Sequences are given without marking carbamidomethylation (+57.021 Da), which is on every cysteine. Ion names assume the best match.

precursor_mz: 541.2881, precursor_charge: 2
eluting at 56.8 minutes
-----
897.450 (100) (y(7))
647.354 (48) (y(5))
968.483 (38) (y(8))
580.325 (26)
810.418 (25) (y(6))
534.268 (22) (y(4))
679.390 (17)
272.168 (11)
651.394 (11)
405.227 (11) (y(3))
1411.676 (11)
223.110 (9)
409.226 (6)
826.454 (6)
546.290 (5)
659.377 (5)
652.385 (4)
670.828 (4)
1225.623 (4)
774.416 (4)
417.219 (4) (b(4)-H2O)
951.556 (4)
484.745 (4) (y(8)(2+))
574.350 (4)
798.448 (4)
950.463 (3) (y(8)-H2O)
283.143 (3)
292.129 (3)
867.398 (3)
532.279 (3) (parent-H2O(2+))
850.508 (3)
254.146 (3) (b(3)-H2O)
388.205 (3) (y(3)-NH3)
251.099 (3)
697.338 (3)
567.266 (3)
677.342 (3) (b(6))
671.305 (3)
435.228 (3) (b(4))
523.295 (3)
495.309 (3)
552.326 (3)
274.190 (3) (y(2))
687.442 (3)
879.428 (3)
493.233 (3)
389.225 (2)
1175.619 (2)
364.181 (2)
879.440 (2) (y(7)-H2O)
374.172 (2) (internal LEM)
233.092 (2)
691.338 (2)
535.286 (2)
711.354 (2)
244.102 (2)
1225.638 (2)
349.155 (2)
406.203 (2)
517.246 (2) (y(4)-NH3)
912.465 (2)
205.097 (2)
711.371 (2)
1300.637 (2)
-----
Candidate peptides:
#1 LASYLEMVR 99%
Modifications: none
Molecular formula: C48H80N12O14S
Theoretical neutral mass: 1080.5638 Da
Precursor mass error: -2.0 ppm
Intensity explained: 57%
Bonds covered: 7 of 8
Measured neutral mass: 1080.562 Da
Stretches of unproven order: V8-R9

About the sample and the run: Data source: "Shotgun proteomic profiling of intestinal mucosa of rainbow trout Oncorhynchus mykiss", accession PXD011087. Organism of origin: Oncorhynchus mykiss. Experimental condition: material: posterior intestinal mucosa; treatment: Yersinia ruckeri biotype 1 (CSF007-82) bath exposure; time: 3 days post exposure; extract: FASP tryptic digest. The protease used was trypsin. Analysis was carried out on TripleTOF 5600.